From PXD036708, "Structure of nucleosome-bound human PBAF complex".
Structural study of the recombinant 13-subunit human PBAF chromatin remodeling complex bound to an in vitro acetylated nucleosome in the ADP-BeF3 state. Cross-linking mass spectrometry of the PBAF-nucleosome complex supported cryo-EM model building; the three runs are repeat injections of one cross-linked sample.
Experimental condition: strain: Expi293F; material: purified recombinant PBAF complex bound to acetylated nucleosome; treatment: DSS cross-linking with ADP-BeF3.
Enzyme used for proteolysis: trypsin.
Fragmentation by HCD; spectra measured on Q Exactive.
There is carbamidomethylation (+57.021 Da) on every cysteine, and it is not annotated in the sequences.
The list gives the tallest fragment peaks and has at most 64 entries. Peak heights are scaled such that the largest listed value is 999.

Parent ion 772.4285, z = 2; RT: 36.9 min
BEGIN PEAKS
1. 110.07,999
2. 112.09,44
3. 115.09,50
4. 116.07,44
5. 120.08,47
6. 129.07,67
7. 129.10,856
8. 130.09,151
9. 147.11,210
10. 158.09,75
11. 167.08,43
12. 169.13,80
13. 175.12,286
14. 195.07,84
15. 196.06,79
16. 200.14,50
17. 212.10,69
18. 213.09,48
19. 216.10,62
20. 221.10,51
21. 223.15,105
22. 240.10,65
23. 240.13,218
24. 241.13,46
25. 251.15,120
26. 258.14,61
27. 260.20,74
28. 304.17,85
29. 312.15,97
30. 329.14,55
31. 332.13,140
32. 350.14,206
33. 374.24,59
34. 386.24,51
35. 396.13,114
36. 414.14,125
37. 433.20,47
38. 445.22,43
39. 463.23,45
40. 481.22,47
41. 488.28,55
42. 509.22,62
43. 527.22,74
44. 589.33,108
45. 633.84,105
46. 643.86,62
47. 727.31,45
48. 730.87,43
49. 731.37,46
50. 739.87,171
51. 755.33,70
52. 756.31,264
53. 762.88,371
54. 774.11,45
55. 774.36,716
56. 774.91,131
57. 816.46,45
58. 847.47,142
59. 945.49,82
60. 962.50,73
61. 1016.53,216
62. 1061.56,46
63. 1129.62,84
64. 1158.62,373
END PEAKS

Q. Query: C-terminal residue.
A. Arginine, symbol R.

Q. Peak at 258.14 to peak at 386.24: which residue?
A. The residue matching the gap of 128.10 is lysine (K), residue mass 128.09.

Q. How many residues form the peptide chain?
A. Residue count: 13.

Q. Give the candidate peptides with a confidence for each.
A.
1) KEKPVDLQNFGLR, probability 99%

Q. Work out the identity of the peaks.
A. 112.09 immonium R-NH3 | 120.08 immonium F | 158.09 y1-NH3 | 175.12 y1 | 240.13 b2-H2O | 258.14 b2 | 386.24 b3 | 643.86 y11²⁺ | 847.47 y7 | 962.50 y8 | 1061.56 y9 | 1158.62 y10

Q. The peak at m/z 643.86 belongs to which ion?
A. The m/z 643.86 peak is y11²⁺, meaning the last 11 residues (KPVDLQNFGLR), charge 2+.

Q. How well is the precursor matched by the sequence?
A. The calculated m/z is 772.4332, so the error is -6.1 ppm.

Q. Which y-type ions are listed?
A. y1, y7, y8, y9, y10 and y11.

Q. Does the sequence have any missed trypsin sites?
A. 1 found, after K1.